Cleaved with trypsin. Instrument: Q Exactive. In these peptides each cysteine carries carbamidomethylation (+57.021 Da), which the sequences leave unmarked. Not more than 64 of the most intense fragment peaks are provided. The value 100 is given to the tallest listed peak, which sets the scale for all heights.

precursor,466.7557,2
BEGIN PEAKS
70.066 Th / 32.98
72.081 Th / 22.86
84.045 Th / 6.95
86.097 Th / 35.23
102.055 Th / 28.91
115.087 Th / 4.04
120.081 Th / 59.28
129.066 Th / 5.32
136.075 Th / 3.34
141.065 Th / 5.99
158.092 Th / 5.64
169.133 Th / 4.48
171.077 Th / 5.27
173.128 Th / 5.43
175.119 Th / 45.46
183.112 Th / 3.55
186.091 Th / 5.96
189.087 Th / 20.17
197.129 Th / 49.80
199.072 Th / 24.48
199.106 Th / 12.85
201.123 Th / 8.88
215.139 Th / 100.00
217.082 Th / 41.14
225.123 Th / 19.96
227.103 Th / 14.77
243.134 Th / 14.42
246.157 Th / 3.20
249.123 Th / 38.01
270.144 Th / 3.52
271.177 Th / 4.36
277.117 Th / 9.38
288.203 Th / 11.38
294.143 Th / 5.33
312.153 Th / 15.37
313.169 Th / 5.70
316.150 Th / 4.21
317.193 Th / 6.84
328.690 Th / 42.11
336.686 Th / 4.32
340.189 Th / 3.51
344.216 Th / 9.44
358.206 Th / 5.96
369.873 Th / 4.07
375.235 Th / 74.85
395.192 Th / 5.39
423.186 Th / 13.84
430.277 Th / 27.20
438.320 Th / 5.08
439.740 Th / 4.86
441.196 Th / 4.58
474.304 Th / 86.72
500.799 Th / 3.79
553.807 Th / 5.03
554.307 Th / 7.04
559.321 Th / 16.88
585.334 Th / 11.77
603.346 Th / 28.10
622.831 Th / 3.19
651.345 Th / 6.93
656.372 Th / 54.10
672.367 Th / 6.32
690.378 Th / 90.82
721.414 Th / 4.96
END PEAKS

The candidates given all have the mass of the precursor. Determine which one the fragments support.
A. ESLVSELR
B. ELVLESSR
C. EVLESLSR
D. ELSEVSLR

Answer: D

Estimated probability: 0.99
Fragment ions: y1 +R at 175.119, y2 +L at 288.203, y3 +S at 375.235, y4 +V at 474.304, y5 +E at 603.346, y6 +S at 690.378, b2 +EL at 243.134, y1-NH3 at 158.092, y2-NH3 at 271.177, y3-NH3 at 358.206, y5-H2O at 585.334, y6-H2O at 672.367, y6-H2O(2+) at 336.686, b2-H2O at 225.123, b3-H2O at 312.153, b4-H2O at 441.196, a1 at 102.055, a2 at 215.139, internal LS-CO at 173.128, internal LS-H2O at 183.112, internal SE-CO at 189.087, internal SE-H2O at 199.072, internal LS at 201.123, internal SE at 217.082, internal SEV at 316.150, V immonium at 72.081, E-H2O immonium at 84.045, L/I immonium at 86.097